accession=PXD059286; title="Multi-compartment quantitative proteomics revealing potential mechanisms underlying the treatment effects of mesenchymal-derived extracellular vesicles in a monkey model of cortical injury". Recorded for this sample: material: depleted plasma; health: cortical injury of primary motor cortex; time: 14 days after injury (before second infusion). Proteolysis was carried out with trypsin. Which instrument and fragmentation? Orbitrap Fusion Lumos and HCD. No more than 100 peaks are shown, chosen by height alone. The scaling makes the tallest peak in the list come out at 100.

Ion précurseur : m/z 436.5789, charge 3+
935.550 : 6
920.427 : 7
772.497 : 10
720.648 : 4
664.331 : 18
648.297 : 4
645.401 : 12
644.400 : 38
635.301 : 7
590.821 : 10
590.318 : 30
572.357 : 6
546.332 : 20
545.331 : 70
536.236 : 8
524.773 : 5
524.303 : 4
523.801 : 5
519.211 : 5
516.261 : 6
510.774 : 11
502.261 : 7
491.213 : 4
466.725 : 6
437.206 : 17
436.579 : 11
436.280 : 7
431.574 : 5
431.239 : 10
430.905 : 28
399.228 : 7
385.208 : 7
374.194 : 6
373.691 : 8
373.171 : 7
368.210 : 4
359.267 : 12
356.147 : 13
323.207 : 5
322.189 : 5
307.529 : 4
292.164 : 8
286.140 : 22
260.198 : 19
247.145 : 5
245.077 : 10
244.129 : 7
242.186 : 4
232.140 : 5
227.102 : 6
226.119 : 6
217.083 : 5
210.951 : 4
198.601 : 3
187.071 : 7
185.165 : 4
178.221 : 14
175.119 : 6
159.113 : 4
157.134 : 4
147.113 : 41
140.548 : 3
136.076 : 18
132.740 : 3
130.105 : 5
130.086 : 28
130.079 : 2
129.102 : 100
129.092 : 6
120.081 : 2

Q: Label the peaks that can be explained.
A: y_1 at 147.113, y_2 at 260.198, y_3 at 359.267, y_5 at 545.331, y_6 at 644.400, y_7 at 772.497, y_8 at 935.550, y_10²⁺ at 590.318, b_2 at 244.129, b_3 at 373.171, b_4 at 536.236, b_5 at 664.331, b_9²⁺ at 524.773, y_1-H2O at 129.102, y_1-NH3 at 130.086, y_2-H2O at 242.186, y_9-H2O²⁺ at 523.801, b_2-H2O at 226.119, b_2-NH3 at 227.102, b_3-NH3 at 356.147, b_4-NH3 at 519.211, b_6-NH3²⁺ at 373.691, b_8-NH3²⁺ at 466.725, b_9-NH3²⁺ at 516.261, precursor-NH3³⁺ at 430.905, precursor³⁺ at 436.579, int. GE at 187.071, int. DQ[Deamidated]-CO at 217.083, int. DQ[Deamidated] at 245.077, int. VGE at 286.140, int. YK at 292.164, int. VGEV at 385.208, imm Y at 136.076, y_1-H2O iso1 at 130.105, b_6-NH3²⁺ iso1 at 374.194, precursor-NH3³⁺ iso1 at 431.239, precursor-NH3³⁺ iso2 at 431.574, y_9-H2O²⁺ iso1 at 524.303, y_5 iso1 at 546.332, y_10²⁺ iso1 at 590.821, y_6 iso1 at 645.401

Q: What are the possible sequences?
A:
  KDQ[Deamidated]YKVGEVLK (confidence 99%)

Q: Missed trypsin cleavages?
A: Missed sites: 2, after K1 and K5.

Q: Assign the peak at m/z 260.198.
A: The ion y_2 accounts for m/z 260.198: the last 2 residues (LK), charge 1+.

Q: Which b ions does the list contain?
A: b2, b3, b4, b5 and b9.

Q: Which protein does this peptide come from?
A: Complement factor H (CFH, H9H3P6), residues 584 to 594 (shared; other genes: 1).